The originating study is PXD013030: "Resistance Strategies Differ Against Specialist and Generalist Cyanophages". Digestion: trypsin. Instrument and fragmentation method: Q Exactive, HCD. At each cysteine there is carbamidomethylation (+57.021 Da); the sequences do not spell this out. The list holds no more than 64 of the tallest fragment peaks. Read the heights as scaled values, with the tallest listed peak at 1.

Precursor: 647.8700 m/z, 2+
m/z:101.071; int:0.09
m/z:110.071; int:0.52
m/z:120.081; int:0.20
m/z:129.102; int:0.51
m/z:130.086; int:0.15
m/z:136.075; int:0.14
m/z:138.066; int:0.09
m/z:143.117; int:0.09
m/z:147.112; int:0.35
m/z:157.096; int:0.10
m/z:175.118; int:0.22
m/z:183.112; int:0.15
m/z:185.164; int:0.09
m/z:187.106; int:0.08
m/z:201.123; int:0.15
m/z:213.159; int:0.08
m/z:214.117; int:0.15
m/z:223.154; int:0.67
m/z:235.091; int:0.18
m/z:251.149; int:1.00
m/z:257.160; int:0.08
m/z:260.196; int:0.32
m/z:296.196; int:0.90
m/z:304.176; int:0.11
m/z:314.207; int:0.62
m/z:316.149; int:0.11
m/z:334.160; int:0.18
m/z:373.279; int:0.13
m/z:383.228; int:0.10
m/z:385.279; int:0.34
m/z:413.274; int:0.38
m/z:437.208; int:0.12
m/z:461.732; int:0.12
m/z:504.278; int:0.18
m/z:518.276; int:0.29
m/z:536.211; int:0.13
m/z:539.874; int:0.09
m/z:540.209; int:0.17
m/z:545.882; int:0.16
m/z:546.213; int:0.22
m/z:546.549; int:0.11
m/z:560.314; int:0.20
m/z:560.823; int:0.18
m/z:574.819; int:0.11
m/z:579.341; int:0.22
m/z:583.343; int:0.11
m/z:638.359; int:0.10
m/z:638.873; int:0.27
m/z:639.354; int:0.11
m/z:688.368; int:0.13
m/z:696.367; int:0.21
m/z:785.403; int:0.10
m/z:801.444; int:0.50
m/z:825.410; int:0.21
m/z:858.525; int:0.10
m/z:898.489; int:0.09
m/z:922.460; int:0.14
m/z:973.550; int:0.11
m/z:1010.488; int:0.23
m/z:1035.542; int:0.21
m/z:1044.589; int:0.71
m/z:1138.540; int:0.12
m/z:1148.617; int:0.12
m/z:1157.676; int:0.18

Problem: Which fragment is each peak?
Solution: 147.112 y1 | 260.196 y2 | 373.279 y3 | 858.525 y7 | 973.550 y8 | 1044.589 y9 | 1157.676 y10 | 579.341 y10²⁺ | 251.149 b2 | 437.208 b4 | 922.460 b8 | 461.732 b8²⁺ | 1035.542 b9 | 518.276 b9²⁺ | 1148.617 b10 | 574.819 b10²⁺ | 129.102 y1-H2O | 130.086 y1-NH3 | 304.176 b3-H2O | 223.154 a2 | 639.354 parent-NH3²⁺ | 110.071 Imm-H

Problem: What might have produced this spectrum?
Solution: HLADKEVEILK (99%)

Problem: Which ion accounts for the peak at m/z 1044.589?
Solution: The m/z 1044.589 peak is y9, meaning the last 9 residues (ADKEVEILK), charge 1+.

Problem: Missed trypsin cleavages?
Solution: No cut occurred after K5, so the count is 1.

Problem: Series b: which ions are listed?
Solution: b2, b4, b8, b9 and b10.